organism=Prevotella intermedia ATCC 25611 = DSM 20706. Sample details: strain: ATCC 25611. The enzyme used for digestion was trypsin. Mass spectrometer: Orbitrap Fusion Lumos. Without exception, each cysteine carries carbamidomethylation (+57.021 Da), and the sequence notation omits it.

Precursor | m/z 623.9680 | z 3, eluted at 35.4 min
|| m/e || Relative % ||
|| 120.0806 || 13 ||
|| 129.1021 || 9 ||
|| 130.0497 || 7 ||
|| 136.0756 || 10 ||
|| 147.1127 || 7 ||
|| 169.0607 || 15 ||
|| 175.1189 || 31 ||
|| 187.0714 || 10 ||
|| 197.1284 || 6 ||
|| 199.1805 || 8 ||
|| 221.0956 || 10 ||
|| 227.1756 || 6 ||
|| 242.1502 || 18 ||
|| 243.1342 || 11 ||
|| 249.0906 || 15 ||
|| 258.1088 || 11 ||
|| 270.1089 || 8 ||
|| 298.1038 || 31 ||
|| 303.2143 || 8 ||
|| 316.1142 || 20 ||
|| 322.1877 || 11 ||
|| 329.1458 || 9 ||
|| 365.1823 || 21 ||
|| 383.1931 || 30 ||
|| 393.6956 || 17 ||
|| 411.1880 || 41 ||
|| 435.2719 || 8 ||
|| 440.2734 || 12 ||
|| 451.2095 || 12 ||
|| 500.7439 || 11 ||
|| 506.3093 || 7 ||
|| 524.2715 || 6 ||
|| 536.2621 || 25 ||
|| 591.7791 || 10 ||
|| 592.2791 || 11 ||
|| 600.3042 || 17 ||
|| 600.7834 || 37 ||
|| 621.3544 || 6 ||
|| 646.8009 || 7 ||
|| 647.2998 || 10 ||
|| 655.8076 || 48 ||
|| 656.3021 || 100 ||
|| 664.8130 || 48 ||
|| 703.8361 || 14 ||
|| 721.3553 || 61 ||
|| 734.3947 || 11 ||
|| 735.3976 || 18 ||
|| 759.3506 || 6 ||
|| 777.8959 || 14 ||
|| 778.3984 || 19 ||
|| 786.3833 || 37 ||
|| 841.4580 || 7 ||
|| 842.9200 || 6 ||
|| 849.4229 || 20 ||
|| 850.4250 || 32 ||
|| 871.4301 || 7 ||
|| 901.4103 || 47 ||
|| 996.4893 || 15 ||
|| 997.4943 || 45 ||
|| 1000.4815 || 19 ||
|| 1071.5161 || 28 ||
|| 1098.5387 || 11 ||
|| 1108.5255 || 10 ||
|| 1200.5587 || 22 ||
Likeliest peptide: EGELLQEAVDWCHKR
Probability: 99%
Competing matches: none close
Modified residues: only the fixed ones; Calculated mass: 1868.8839 Da; Precursor error: -0.9 ppm; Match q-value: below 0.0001
What each peak is:
* 169.0607 = b2-H2O+
* 175.1189 = y1+
* 187.0714 = b2+
* 199.1805 = int(LL-CO)
* 227.1756 = int(LL)
* 242.1502 = int(LQ)
* 243.1342 = int(EL)
* 258.1088 = int(QE)
* 298.1038 = b3-H2O+
* 303.2143 = y2+
* 316.1142 = b3+
* 329.1458 = int(QEA)
* 393.6956 = y5++
* 411.1880 = b4-H2O+
* 440.2734 = y3+
* 451.2095 = y6++
* 500.7439 = y7++
* 524.2715 = b5-H2O+
* 536.2621 = y8++
* 591.7791 = y9-H2O++
* 592.2791 = y9-H2O++ isotope
* 600.3042 = y4+
* 600.7834 = y9++
* 655.8076 = y10-H2O++
* 656.3021 = y10-NH3++
* 664.8130 = y10++
* 721.3553 = y11++
* 777.8959 = y12++
* 778.3984 = y12++ isotope
* 786.3833 = y5+
* 901.4103 = y6+
* 1000.4815 = y7+
* 1071.5161 = y8+
* 1200.5587 = y9+
Probably co-isolated: M[Oxidation]TFDNNALFR (2+, m/z 622.79): b2+ 249.0906, y2+ 322.1877, y3+ 435.2719, y4+ 506.3093, y6+ 734.3947, y7+ 849.4229, y8+ 996.4893